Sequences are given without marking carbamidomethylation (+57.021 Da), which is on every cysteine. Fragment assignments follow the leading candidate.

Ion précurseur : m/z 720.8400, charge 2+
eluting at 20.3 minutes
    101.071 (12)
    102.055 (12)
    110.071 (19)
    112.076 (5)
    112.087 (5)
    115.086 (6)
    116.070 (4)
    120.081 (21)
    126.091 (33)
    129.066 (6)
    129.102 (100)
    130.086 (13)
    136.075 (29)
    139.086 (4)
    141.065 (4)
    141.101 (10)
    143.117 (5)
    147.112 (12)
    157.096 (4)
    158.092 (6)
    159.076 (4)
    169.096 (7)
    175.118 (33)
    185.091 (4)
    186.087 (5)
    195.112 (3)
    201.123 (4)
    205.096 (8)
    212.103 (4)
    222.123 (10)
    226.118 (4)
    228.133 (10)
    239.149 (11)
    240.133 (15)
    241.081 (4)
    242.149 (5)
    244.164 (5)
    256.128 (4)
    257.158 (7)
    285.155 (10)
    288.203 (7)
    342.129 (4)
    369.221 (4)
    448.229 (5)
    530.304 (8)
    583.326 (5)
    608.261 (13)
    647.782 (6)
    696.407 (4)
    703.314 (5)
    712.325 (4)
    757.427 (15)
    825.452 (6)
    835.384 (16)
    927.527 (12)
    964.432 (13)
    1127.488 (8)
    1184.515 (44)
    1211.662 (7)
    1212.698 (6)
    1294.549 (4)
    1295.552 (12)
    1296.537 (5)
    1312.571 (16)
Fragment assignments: 175.118 = y1 +R, 288.203 = y2 +L, 448.229 = y3 +C, 608.261 = y4 +C, 835.384 = y6 +NL, 964.432 = y7 +E, 1127.488 = y8 +Y, 1184.515 = y9 +G, 1312.571 = y10 +Q, 257.158 = b2 +KQ, 158.092 = y1-NH3, 1294.549 = y10-H2O, 1295.552 = y10-NH3, 647.782 = y10-H2O 2+, 239.149 = b2-H2O, 240.133 = b2-NH3, 703.314 = b6-NH3, 712.325 = prec-NH3 2+, 101.071 = Imm-Q, 102.055 = Imm-E, 112.087 = Imm-R-NH3, 136.075 = Imm-Y
Top candidate: KQGYENLCCLR [high, 99%]
Modifications: only the fixed ones
Calculated mass: 1439.6650 Da
From protein: Protein BUD31 homolog (BUD31, P41223)
Position in protein: 94-104
Organism: Homo sapiens

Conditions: The sample under study is from Homo sapiens. Conditions of this sample: material: peripheral blood mononuclear cells; treatment: untreated control; extract: nuclear proteins; method: Q Exactive LC-MS/MS. Protease used: trypsin. Which fragmentation method? HCD.